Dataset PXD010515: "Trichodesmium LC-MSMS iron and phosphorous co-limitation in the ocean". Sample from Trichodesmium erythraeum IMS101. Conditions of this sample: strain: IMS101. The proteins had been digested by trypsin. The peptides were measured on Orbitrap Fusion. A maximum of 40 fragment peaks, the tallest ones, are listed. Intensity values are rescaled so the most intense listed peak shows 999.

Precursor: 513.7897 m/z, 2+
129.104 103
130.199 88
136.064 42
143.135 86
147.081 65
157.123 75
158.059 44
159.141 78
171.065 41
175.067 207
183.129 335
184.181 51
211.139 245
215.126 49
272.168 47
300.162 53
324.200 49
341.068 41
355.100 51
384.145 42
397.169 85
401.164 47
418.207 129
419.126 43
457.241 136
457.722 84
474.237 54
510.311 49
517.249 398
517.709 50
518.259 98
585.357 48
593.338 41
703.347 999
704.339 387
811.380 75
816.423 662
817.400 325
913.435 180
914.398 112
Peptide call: LPLWVQDR (prob. 99%)
Formula: C48H75N13O12; Calculated monoisotopic mass: 1025.5658 Da; Mass error: -0.9 ppm; Protein's organism: Trichodesmium erythraeum; Measured neutral mass: 1025.565 Da; Order not fixed by the main ion series: Q6-R8
Interpreted peaks: y3+ 418.207, y4+ 517.249, y5+ 703.347, y6+ 816.423, y7++ 457.241, b2+ 211.139, b4+ 510.311, y3-NH3+ 401.164, y4+ iso1 518.259, y5+ iso1 704.339